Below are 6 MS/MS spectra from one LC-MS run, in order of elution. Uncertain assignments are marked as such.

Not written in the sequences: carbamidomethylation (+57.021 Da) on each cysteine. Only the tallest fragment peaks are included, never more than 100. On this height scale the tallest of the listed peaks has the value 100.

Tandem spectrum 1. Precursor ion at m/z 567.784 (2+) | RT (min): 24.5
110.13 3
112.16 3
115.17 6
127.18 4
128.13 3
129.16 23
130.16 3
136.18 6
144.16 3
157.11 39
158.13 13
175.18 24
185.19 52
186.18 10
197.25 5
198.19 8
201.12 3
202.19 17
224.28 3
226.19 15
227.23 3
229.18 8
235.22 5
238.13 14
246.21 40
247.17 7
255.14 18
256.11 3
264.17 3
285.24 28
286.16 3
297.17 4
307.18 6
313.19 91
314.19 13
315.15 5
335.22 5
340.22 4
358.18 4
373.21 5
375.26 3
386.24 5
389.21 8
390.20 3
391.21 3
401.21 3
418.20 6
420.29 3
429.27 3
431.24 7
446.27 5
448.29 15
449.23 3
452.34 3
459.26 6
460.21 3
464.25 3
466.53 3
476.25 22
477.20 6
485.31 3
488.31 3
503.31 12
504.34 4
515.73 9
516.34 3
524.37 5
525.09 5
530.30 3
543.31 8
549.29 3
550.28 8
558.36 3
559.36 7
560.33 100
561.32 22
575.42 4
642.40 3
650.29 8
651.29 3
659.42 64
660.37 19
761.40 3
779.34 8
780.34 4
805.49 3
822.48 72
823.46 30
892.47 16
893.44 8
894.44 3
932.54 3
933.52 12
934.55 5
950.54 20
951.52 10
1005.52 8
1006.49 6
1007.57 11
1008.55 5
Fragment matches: no assignments
Candidate: not identified
Precursor neutral mass: 1133.553 Da

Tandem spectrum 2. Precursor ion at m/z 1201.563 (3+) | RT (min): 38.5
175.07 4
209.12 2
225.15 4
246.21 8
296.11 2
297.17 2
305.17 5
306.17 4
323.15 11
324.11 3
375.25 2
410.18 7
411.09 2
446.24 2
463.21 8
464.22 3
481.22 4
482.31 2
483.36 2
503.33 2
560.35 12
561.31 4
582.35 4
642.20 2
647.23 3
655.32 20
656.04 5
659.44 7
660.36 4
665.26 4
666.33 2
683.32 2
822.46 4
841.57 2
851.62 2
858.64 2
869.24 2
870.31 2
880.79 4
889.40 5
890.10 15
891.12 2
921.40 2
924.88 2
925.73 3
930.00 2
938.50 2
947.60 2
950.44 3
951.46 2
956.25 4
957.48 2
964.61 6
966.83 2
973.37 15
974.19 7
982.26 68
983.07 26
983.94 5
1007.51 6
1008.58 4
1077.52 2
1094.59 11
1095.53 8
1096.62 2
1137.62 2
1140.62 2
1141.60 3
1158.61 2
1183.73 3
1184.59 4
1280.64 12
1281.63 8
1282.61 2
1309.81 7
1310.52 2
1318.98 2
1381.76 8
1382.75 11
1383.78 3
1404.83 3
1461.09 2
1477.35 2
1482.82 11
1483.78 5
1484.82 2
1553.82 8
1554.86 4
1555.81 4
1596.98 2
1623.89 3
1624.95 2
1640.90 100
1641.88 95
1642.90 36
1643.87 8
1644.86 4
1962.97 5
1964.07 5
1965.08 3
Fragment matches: no assignments
Candidate: unknown
Precursor neutral mass: 3601.667 Da

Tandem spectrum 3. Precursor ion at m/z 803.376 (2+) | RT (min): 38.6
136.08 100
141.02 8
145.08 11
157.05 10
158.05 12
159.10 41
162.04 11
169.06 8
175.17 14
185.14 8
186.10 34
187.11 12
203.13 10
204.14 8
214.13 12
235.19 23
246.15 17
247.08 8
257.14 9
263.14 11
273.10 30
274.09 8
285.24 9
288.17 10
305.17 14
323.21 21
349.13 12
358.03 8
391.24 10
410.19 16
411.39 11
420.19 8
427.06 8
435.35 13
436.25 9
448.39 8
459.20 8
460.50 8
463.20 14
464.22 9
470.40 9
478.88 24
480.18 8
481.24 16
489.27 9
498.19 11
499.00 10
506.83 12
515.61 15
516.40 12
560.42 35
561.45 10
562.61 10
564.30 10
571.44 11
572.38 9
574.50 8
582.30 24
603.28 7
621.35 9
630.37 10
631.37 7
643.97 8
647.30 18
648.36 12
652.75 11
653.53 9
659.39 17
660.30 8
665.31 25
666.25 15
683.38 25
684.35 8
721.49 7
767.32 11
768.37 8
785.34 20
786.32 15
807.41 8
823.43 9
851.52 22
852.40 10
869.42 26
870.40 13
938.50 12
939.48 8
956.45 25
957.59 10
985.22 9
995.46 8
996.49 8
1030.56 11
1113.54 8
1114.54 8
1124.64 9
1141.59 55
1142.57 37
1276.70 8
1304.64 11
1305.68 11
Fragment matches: no assignments
Candidate: none found
Precursor neutral mass: 1604.737 Da

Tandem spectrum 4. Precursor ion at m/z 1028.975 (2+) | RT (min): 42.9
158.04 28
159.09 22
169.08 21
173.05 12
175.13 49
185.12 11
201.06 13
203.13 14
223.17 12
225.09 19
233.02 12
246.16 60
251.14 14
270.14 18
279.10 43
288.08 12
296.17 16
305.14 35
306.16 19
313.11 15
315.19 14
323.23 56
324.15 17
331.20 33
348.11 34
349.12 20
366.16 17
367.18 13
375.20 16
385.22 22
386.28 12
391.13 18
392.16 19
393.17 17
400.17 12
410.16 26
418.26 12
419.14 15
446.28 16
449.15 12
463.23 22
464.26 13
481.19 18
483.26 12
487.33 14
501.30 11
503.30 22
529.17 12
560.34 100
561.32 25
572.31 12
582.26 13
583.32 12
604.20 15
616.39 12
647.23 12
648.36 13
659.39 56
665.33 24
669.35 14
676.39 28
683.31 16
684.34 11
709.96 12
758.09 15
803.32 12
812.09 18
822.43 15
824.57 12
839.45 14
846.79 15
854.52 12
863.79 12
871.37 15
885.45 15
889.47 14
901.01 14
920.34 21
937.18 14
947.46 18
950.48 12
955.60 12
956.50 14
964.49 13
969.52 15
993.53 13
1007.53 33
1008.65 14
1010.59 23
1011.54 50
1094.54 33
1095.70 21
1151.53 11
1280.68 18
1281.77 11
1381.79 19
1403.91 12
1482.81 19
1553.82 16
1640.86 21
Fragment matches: no assignments
Candidate: unidentified
Precursor neutral mass: 2055.935 Da

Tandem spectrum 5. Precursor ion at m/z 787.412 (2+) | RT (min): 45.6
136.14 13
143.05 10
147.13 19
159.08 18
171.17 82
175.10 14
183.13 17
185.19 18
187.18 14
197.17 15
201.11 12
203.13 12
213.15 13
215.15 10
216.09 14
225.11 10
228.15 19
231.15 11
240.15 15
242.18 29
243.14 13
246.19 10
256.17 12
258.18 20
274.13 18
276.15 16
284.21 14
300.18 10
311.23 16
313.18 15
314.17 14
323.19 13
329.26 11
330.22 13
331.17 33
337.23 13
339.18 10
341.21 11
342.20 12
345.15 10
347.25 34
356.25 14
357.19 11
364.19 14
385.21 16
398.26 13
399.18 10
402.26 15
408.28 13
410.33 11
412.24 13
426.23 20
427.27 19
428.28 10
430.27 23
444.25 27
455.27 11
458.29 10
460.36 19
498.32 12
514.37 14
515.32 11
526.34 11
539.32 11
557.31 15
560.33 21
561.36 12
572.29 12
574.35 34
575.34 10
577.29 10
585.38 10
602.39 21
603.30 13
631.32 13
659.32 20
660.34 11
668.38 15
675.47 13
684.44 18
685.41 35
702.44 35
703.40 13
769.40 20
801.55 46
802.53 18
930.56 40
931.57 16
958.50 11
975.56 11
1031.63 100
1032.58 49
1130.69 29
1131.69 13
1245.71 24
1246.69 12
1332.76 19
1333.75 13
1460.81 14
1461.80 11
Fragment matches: 175.10 (y1 +R); 331.17 (y2 +R); 444.25 (y3 +I); 1460.81 (y12); 313.18 (y2-H2O); 426.23 (y3-H2O); 183.13 (a2); 539.32 (b5-H2O or y4-H2O); 557.31 (y4 or b5); 668.38 (y5-H2O or b6-H2O); 1461.80 (y12 iso1)
Candidate: LPSMQEMAELIRR 0.35; SEARCVVEALQRR 0.15
Different peptides fit this precursor.
Precursor neutral mass: 1572.809 Da

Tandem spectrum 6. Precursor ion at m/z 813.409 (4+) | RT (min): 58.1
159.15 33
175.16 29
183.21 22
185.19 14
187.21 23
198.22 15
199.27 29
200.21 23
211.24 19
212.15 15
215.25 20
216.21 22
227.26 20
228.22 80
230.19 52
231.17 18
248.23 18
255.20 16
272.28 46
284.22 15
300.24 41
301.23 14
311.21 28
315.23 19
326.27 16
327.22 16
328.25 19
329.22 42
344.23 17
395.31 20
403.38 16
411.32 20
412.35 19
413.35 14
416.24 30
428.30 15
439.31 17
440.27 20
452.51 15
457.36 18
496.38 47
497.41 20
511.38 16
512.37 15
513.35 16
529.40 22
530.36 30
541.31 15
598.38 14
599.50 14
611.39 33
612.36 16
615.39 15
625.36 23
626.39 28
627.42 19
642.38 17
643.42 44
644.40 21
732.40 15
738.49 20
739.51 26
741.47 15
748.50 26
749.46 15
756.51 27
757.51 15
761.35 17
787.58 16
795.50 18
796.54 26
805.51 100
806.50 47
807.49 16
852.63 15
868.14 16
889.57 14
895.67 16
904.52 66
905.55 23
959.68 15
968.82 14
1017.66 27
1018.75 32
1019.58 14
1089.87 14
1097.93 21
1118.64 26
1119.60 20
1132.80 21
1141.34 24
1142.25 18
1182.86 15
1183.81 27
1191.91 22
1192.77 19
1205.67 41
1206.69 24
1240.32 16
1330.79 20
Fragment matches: no assignments
Candidate: no reliable match
Precursor neutral mass: 3249.607 Da

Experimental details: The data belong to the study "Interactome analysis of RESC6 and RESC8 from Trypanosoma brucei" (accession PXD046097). Source organism: Trypanosoma brucei. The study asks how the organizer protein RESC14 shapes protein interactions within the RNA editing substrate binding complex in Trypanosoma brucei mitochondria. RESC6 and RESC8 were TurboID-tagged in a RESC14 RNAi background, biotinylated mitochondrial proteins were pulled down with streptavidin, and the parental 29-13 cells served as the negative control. Recorded for this sample: strain: procyclic form 29-13; material: mitochondrial extract; extract: streptavidin pulldown of biotinylated proteins; genotype: RESC8-TurboID, RESC14 RNAi. Peptides were generated by digestion with trypsin. Instrument: Orbitrap Fusion Lumos, HCD. Fragments were measured at unit resolution, so match them within 0.5 m/z.